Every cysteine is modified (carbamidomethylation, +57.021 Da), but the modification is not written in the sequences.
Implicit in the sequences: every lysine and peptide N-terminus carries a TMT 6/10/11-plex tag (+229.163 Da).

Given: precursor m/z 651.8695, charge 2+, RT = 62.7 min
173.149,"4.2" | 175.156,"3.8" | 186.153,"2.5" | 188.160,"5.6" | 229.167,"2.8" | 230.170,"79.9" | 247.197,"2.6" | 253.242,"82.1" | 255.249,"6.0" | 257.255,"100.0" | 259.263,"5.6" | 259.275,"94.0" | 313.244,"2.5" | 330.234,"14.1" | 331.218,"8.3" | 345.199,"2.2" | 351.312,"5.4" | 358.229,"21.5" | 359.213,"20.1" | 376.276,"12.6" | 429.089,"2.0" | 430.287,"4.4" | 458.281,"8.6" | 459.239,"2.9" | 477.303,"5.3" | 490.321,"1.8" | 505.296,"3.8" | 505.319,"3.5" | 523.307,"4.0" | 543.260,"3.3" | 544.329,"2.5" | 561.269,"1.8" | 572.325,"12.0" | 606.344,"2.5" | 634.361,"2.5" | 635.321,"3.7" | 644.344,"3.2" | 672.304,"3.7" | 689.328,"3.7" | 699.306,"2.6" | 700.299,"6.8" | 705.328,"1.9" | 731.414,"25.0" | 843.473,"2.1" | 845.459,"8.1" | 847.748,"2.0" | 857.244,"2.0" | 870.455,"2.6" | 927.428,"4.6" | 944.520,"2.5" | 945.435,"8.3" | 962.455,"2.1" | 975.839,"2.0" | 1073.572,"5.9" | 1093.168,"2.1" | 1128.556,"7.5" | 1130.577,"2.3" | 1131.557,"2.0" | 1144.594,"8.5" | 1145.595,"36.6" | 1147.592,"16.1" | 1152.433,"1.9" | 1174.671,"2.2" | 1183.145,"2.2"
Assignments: 230.170 cleaved tag | 331.218 a1+ | 359.213 b1+ | 376.276 y1+ | 430.287 a2+ | 458.281 b2+ | 505.319 y2+ | 544.329 a3+ | 572.325 b3+ | 634.361 y3+ | 731.414 y4+ | 845.459 y5+ | 944.520 y6+
Assignment: EVNPEEK, probability 98%
Molecular formula: C51[13C]8H97N11[15N]2O19
Error: +0.9 ppm
Protein's organism: Mytilus galloprovincialis
Neutral mass: 1301.724 Da

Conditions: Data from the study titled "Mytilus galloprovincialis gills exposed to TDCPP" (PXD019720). Sample from Mytilus galloprovincialis. Protease: trypsin. Acquisition was done on LTQ Orbitrap Elite.